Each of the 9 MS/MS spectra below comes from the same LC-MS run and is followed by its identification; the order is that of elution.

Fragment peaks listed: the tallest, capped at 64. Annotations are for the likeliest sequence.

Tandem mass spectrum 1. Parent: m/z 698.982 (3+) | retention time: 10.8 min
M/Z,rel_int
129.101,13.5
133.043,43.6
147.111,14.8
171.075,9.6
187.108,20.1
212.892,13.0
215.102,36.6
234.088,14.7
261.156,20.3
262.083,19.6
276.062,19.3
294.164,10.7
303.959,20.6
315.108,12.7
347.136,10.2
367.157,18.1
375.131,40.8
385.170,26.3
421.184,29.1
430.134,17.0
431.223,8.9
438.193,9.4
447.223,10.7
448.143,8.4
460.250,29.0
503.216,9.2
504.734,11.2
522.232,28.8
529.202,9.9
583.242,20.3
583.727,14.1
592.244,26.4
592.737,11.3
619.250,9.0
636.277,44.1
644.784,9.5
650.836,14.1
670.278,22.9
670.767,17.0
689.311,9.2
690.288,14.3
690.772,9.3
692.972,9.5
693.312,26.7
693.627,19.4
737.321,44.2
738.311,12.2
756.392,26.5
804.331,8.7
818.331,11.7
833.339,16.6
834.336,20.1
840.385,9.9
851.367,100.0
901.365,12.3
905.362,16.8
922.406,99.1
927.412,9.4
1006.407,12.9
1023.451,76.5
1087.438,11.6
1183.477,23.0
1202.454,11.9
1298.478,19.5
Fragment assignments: 460.250: y4; 840.385: y8; 927.412: y9 +S; 1087.438: y10 +C(cam); 1202.454: y11 +D; 670.278: y12^2+ +H; 901.365: y16^2+; 294.164: b2 +HR; 431.223: b3 +H; 756.392: b6 +PLD; 447.223: b7^2+ +H; 504.734: b8^2+ +D; 818.331: b14^2+; 592.737: y11-H2O^2+; 619.250: b10-H2O^2+; 692.972: precursor-H2O^3+; 693.312: precursor-NH3^3+; 133.043: imm. C(cam)
Leading candidate: HRHPLDHDC(cam)SGEGHPTSR 90%
Molecular formula: C84H127N33O29S | Calculated mass: 2093.9198 Da | Explained intensity: 21% | From protein: AN1-type zinc finger protein 2B (ZFAND2B, Q8WV99) | Location: 126-143
Probably mixed in: VDC(cam)TANTNTC(cam)NK [z=2] - 147.111: y1; 215.102: b2; 375.131: b3; 421.184: y3; 737.321: y6; 1183.477: y10

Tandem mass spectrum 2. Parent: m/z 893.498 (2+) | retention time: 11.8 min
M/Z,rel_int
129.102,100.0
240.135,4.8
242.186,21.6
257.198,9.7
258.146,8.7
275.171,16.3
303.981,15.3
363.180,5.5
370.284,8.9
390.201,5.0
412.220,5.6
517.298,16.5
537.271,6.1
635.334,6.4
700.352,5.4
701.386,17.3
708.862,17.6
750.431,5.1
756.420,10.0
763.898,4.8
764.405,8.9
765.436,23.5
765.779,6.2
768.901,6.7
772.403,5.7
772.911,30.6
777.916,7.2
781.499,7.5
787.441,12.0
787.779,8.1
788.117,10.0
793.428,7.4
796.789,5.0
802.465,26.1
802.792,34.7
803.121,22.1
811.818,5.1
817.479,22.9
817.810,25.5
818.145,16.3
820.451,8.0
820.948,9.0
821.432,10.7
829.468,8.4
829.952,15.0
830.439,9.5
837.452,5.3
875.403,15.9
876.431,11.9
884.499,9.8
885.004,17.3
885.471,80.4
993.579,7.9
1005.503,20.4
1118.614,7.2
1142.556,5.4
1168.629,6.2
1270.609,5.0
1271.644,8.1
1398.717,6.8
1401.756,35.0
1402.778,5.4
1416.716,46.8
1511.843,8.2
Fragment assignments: 275.171: y2 +QK; 390.201: y3 +D; 537.271: y4 +F; 793.428: y6 +QK; 1005.503: y8 +PD; 1416.716: y12; 708.862: y12^2+; 772.911: y13^2+ +K; 242.186: b2 +IK; 370.284: b3 +K; 781.499: b7; 993.579: b9 +PD; 1511.843: b13; 756.420: b13^2+; 820.451: b14^2+ +Q; 129.102: y1-H2O; 258.146: y2-NH3; 1398.717: y12-H2O; 700.352: y12-NH3^2+; 763.898: y13-H2O^2+; 764.405: y13-NH3^2+; 884.499: precursor-H2O^2+; 885.004: precursor-NH3^2+; 412.220: internal KPEG; 820.948: b14^2+ 13C
Leading candidate: IKKPEGKPDQKFDQK 99%
Molecular formula: C80H132N22O24 | Calculated mass: 1784.9785 Da | Explained intensity: 42% | From protein: Matrin-3 (MATR3, P43243) | Location: 477-491

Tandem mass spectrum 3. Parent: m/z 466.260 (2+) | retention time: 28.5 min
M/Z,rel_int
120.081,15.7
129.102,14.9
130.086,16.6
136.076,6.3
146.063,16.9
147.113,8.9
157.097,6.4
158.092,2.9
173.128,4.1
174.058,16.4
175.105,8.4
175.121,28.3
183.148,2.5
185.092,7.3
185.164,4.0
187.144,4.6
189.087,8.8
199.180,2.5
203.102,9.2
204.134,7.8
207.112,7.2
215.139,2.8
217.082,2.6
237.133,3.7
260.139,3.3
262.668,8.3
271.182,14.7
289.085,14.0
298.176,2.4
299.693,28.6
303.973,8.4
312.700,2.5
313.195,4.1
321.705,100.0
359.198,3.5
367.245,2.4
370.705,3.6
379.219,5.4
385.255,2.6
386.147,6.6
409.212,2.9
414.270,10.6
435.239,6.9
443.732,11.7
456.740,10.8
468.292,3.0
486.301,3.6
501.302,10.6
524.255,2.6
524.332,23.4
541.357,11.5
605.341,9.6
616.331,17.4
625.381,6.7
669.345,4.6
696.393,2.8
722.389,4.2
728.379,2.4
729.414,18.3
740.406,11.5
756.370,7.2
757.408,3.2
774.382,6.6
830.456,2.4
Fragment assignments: 147.113: y1 +K; 204.134: y2 +G; 414.270: y4 +PL; 501.302: y5 +S; 616.331: y6 +D; 729.414: y7 +L; 830.456: y8 +T; 203.102: b2 +TT; 728.379: b7; 129.102: y1-H2O; 130.086: y1-NH3; 185.092: b2-H2O; 298.176: b3-H2O; 175.105: a2
Leading candidate: TTLDSPLGK 99%
Molecular formula: C40H70N10O15 | Calculated mass: 930.5022 Da | Explained intensity: 22% | From protein: Methylated-DNA--protein-cysteine methyltransferase (MGMT, P16455) | Location: 10-18

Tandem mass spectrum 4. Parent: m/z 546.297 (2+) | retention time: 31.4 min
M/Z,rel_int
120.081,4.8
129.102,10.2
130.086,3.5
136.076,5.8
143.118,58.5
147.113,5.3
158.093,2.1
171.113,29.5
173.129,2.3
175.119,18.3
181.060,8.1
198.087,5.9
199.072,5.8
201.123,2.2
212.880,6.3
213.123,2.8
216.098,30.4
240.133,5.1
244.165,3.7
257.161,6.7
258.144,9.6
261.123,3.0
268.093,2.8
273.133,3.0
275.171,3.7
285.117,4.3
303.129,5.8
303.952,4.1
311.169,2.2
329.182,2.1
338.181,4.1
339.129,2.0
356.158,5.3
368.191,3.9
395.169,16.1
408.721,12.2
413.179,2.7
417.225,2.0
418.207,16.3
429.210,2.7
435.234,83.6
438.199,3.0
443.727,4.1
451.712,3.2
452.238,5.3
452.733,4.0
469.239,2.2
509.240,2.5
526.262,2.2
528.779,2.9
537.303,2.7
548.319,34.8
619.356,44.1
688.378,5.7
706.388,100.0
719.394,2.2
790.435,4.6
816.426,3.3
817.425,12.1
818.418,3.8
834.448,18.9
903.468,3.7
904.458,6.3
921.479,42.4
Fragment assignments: 175.119: y1 +R; 338.181: y2 +Y; 435.234: y3 +P; 548.319: y4 +L; 619.356: y5 +A; 706.388: y6 +S; 834.448: y7 +Q; 921.479: y8 +S; 171.113: b2 +GL; 258.144: b3 +S; 158.093: y1-NH3; 417.225: y3-H2O; 418.207: y3-NH3; 688.378: y6-H2O; 817.425: y7-NH3; 408.721: y7-H2O^2+; 903.468: y8-H2O; 904.458: y8-NH3; 452.238: y8-H2O^2+; 452.733: y8-NH3^2+; 240.133: b3-H2O; 368.191: b4-H2O; 526.262: b6-H2O; 143.118: a2; 173.129: internal LS-CO; 198.087: internal SQ-H2O; 201.123: internal LS; 216.098: internal SQ; 261.123: internal PY; 285.117: internal SQS-H2O; 303.129: internal SQS; 311.169: internal LSQ-H2O; 329.182: internal LSQ; 136.076: imm. Y
Leading candidate: GLSQSALPYR 99%
Molecular formula: C48H78N14O15 | Calculated mass: 1090.5771 Da | Explained intensity: 81% | From protein: Small ribosomal subunit protein uS15 (RPS13, P62277) | Location: 10-19

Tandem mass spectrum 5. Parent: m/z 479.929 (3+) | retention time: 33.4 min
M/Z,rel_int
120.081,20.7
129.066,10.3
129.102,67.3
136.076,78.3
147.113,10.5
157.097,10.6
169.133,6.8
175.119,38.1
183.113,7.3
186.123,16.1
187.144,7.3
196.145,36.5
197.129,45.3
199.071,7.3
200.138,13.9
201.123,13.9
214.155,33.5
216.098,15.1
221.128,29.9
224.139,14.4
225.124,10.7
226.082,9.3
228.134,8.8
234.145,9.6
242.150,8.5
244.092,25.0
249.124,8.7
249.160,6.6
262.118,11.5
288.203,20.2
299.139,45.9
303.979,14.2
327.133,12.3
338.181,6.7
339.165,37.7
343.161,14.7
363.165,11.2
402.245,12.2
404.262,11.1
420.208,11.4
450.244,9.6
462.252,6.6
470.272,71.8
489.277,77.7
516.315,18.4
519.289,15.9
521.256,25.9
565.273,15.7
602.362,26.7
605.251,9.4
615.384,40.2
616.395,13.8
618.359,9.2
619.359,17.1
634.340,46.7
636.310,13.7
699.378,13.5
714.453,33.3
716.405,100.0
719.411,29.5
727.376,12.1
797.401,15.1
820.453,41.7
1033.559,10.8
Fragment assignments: 175.119: y1 +R; 404.262: y3 +TK; 519.289: y4 +D; 618.359: y5 +V; 719.411: y6 +T; 820.453: y7 +T; 1033.559: y9 +NV; 157.097: b2 +GV; 129.102: a2; 120.081: imm. F
Leading candidate: GVTFNVTTVDTKR 99%
Molecular formula: C62H104N18O21 | Calculated mass: 1436.7623 Da | Explained intensity: 18% | From protein: Chloride intracellular channel protein 1 (CLIC1, O00299) | Location: 38-50

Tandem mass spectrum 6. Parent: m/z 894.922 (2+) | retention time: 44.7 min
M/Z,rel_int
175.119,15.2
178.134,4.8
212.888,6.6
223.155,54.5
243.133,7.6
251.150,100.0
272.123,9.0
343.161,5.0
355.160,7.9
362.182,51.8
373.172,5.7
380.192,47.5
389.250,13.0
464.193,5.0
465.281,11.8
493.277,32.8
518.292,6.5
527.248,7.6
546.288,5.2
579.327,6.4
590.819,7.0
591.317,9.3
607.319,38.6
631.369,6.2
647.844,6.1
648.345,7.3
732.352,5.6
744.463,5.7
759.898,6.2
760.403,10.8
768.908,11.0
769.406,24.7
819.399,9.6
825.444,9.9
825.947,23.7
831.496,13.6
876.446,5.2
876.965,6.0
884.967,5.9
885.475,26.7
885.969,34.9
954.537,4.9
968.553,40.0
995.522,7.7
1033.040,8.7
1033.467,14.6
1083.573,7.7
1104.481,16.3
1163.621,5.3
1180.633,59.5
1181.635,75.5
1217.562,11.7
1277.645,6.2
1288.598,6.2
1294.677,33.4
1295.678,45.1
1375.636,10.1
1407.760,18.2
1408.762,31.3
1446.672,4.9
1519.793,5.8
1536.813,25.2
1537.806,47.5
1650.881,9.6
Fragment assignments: 175.119: y1 +R; 546.288: y4 +LEE; 732.352: y6 +AD; 1104.481: y10; 1217.562: y11 +L; 1288.598: y12 +A; 1375.636: y13 +S; 1446.672: y14 +A; 272.123: b3 +AEA; 343.161: b4 +A
Leading candidate: AEAAASALADADADLEER 90%
Molecular formula: C72H117N21O32 | Calculated mass: 1787.8174 Da | Explained intensity: 8% | From protein: Charged multivesicular body protein 2a (CHMP2A, O43633) | Location: 198-215
Probably mixed in: HLEINPDHSIIETLR [z=2] - 251.150: b2; 380.192: b3; 389.250: y3; 493.277: b4; 518.292: y4; 607.319: b5; 744.463: y6; 819.399: b7; 831.496: y7; 968.553: y8; 1083.573: y9; 1180.633: y10; 1294.677: y11; 1407.760: y12

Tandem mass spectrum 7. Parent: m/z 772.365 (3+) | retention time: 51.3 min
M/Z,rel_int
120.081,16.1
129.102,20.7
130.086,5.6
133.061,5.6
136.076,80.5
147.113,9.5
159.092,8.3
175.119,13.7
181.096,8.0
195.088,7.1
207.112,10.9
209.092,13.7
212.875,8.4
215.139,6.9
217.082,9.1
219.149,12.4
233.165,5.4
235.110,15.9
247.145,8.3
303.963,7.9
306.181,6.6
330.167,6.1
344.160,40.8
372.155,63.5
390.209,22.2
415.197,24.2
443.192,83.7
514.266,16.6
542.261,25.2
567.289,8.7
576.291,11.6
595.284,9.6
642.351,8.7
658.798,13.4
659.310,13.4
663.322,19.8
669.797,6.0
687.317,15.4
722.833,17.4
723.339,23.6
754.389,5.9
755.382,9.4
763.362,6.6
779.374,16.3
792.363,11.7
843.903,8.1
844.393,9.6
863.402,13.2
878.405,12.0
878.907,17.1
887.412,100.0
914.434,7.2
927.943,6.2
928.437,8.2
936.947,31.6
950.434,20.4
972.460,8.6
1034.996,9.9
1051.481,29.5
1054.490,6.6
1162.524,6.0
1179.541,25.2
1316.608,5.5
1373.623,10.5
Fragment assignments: 175.119: y1 +R; 390.209: y4 +GTG; 576.291: y5 +W; 663.322: y6 +S; 792.363: y7 +E; 863.402: y8 +A; 950.434: y9 +S; 1051.481: y10 +T; 1179.541: y11 +Q; 1316.608: y12 +H; 658.798: y12^2+; 1373.623: y13 +G; 687.317: y13^2+; 722.833: y14^2+ +A; 779.374: y15^2+ +L; 843.903: y16^2+ +E; 887.412: y17^2+ +S; 936.947: y18^2+ +V; 972.460: y19^2+ +A; 209.092: b2 +(pyro)-QP; 372.155: b3 +Y; 443.192: b4 +A; 542.261: b5 +V; 1162.524: y11-NH3; 878.405: y17-H2O^2+; 878.907: y17-NH3^2+; 927.943: y18-H2O^2+; 928.437: y18-NH3^2+; 181.096: a2; 344.160: a3; 415.197: a4; 514.266: a5; 195.088: internal GH; 207.112: internal YA-CO; 217.082: internal SE; 235.110: internal YA; 330.167: internal SEL; 136.076: imm. Y; 159.092: imm. W; 723.339: y14^2+ 13C
Leading candidate: (pyro)-QPYAVSELAGHQTSAESWGTGR 99%
Molecular formula: C100H147N29O35 | Calculated mass: 2314.0614 Da | Explained intensity: 80% | From protein: Large ribosomal subunit protein uL4 (RPL4, P36578) | Location: 50-71

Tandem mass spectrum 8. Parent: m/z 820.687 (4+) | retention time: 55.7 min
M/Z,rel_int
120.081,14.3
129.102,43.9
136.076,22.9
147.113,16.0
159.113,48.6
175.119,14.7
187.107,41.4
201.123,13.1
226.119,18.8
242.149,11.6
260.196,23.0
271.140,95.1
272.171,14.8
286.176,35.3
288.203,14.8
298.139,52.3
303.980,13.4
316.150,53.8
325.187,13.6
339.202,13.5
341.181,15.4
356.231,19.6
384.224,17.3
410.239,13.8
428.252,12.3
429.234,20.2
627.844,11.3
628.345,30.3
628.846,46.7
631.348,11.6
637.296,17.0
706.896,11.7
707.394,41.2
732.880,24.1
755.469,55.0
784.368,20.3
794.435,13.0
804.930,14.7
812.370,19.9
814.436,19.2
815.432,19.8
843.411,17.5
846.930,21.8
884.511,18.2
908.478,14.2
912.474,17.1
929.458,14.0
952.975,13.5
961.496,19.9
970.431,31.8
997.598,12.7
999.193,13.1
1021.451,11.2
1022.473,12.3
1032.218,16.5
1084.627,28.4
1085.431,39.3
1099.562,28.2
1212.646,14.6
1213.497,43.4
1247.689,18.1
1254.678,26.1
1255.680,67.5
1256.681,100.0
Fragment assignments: 147.113: y1 +K; 260.196: y2 +L; 755.469: y7; 884.511: y8 +E; 997.598: y9 +L; 1084.627: y10 +S; 1247.689: y11 +Y; 794.435: y14^2+ +PDK; 908.478: y16^2+ +PM; 1255.680: y23^2+; 187.107: b2 +SV; 286.176: b3 +V; 732.880: b14^2+; 846.930: b16^2+ +PM; 952.975: b18^2+ +PD; 129.102: y1-H2O; 159.113: a2; 341.181: internal PDK; 136.076: imm. Y
Leading candidate: SVVLM(ox)SHLGRPDGVPMPDKYSLEPVAVELK 90%
Molecular formula: C146H239N37O44S2 | Calculated mass: 3278.7043 Da | Explained intensity: 33% | From protein: Phosphoglycerate kinase 1 (PGK1, P00558) | Location: 57-86
Probably mixed in: DSLLQDGEFSM(ox)DLR [z=2] - 175.119: y1; 288.203: y2; 316.150: b3; 429.234: b4; 637.296: y5; 784.368: y6; 970.431: y8

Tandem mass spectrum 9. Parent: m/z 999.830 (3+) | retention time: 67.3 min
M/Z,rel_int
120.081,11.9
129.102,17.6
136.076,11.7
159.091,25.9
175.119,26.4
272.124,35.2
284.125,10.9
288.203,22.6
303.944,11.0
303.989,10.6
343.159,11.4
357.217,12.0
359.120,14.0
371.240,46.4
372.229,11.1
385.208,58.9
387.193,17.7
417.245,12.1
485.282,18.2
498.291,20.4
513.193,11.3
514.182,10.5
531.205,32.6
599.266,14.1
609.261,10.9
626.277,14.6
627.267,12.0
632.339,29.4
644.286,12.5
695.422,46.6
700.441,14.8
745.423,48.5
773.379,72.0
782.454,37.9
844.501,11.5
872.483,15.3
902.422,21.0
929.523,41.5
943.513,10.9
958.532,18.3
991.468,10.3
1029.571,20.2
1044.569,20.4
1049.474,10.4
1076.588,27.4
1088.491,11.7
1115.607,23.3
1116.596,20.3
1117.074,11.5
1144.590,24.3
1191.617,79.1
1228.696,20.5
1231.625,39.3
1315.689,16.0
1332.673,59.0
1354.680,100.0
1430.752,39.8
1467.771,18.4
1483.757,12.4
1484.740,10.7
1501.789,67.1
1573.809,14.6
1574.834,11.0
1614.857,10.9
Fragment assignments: 175.119: y1 +R; 288.203: y2 +L; 417.245: y3 +E; 632.339: y5 +TN; 745.423: y6 +L; 958.532: y8 +NV; 1029.571: y9 +A; 1144.590: y10 +D; 1231.625: y11 +S; 1332.673: y12 +T; 1573.809: y15 +AGI; 359.120: internal NED; 136.076: imm. Y
Leading candidate: IYKLNEDMAC(cam)SVAGITSDANVLTNELR 90%
Molecular formula: C126H209N35O45S2 | Calculated mass: 2996.4583 Da | Explained intensity: 22% | From protein: Proteasome subunit alpha type-4 (PSMA4, P25789) | Location: 65-91

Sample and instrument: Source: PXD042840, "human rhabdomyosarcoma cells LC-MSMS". The sample was sourced from Homo sapiens. The study asks how the traditional medicine Pien Tze Huang (PZH) inhibits enterovirus A71 replication. Human rhabdomyosarcoma (RD) cells infected with EV-A71 were treated with PZH or PBS for 24 h, and whole-cell proteomes were compared by label-free quantitative proteomics. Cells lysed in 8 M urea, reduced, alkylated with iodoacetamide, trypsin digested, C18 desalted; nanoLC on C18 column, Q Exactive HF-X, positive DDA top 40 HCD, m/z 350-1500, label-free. Experimental condition: strain: RD cell line; EV-A71 strain H; material: cells; medium: DMEM with 2% FBS; treatment: EV-A71 infection + Pien Tze Huang; dose: 20 µg/mL Pien Tze Huang; MOI 0.01; time: 24 h. The peptides come from proteins digested with trypsin. Fragmentation | HCD.